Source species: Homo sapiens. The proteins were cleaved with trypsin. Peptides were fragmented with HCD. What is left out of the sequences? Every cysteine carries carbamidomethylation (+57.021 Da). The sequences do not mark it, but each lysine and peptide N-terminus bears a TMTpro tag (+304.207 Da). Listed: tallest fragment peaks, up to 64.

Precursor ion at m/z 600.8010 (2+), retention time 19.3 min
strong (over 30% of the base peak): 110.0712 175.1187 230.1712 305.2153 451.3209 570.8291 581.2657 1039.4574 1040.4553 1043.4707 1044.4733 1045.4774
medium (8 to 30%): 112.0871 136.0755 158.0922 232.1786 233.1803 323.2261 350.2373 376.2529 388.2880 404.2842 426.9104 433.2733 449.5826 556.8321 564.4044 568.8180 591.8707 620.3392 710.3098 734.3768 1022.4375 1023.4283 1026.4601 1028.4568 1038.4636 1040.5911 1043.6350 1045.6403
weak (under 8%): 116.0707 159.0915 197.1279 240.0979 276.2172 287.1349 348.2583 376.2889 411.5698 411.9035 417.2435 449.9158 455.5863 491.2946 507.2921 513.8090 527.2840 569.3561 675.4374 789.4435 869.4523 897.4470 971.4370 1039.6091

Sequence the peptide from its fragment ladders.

Given a precursor m/z of 600.8010 and a charge of 2+, the neutral mass equals 1199.587 Da.

Beginning at water plus a proton (19.018), read the y ions from the C-terminus:
y1 175.1187: +156.1009 = R
y? 581.2657: +406.1470 = an open gap
y? 710.3098: +129.0441 = E
Subtracting the last y ion from MH+: 490.28 = W with the terminal +304.21

b series (read from the N-terminus; start 1.007, a proton):
b1 491.2946: +490.2873 = W with the terminal +304.21
b2 620.3392: +129.0446 = E
b? 734.3768: +114.0376 = a mass that would fit N, or G + G
b? 897.4470: +163.0702 = Y
Remainder from the last b ion to MH+ minus water: 285.14 = a gap that fits E + R, or V + W (order open)

The complement of y 175.1187 lies 129.04 from b 897.4470: E

Reading, N- to C-terminus: WE[gap 114.0376]YER (unresolved stretches are given as masses).

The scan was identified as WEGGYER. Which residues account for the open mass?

114.0376 = GG (calculated 114.043)
Total: 1199.590 Da calculated, 1199.587 Da from the precursor.

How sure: 98%
Annotation:
| m/z | ion |
|---|---|
| 175.1187 | y1 |
| 305.2153 | cleaved tag |
| 581.2657 | y5 |
| 136.0755 | Imm-Y |
| 734.3768 | b4 |
| 158.0922 | y1-17 |
| 112.0871 | Imm-R-17 |
| 620.3392 | b2 |
| 710.3098 | y6 |
| 897.4470 | b5 |
| 869.4523 | a5 |
| 491.2946 | b1 |
| 287.1349 | y2-17 |
| 159.0915 | Imm-W |